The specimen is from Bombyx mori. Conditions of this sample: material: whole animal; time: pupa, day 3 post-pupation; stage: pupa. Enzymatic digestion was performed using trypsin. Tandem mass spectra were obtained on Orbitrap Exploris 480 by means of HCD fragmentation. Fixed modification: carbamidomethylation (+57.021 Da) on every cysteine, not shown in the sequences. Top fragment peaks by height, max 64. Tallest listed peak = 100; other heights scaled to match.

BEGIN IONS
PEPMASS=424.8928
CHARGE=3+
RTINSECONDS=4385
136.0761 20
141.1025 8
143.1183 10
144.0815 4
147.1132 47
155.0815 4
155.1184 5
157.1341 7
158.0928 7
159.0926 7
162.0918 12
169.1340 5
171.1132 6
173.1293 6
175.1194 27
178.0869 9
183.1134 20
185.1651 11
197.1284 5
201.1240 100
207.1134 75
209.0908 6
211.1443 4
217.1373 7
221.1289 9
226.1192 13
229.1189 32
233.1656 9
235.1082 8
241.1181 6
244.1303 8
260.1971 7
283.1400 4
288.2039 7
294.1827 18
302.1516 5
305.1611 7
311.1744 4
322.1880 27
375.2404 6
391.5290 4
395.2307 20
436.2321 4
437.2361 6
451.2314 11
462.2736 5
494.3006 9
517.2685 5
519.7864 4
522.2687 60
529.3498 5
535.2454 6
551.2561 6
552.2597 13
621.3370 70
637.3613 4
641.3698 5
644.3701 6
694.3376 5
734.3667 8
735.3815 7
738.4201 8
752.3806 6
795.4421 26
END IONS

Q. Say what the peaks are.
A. y1+ 147.1132; y2+ 294.1827; y3+ 395.2307; y4+ 494.3006; y5+ 641.3698; y6+ 738.4201; y7+ 795.4421; y8++ 462.2736; y9++ 519.7864; b2+ 235.1082; a2+ 207.1134; int(GPF) 302.1516

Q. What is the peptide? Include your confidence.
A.
* SFDKGPFVTFK - 0.99